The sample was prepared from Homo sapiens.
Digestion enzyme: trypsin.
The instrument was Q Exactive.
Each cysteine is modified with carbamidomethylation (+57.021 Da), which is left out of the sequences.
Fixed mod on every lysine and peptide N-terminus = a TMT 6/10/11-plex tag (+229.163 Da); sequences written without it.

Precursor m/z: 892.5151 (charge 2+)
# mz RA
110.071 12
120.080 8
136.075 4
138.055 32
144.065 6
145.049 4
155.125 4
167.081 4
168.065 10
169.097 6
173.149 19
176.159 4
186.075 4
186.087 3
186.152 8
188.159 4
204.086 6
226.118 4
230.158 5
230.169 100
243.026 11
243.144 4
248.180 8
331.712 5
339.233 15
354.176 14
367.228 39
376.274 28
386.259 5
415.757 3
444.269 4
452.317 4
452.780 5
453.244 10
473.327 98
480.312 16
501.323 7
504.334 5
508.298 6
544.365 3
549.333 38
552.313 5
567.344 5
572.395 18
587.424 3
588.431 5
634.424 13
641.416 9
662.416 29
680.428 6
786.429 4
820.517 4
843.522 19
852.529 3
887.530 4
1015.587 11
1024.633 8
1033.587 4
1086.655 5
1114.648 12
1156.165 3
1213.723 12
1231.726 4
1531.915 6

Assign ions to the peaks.
* 110.07 = imm. H
* 169.10 = internal PA
* 186.09 = internal GQ
* 226.12 = internal PAG
* 230.17 = intact tag
* 339.23 = a1
* 354.18 = internal PAGQ
* 367.23 = b1
* 376.27 = y1
* 415.76 = b6-H3PO4 2+
* 444.27 = b7-H3PO4 2+
* 452.32 = a2
* 453.24 = internal PAGQV
* 473.33 = y2
* 480.31 = b2
* 508.30 = b8-H3PO4 2+
* 549.33 = b3-H3PO4
* 552.31 = internal PAGQVV
* 572.40 = y3
* 662.42 = b4-H3PO4
* 843.52 = parent-H3PO4 2+
* 887.53 = b7-H3PO4
* 1015.59 = b8-H3PO4
* 1024.63 = y8
* 1114.65 = b9-H3PO4
* 1213.72 = b10-H3PO4

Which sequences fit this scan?
HLS(+79.97)LPAGQVVPK
How sure: 99%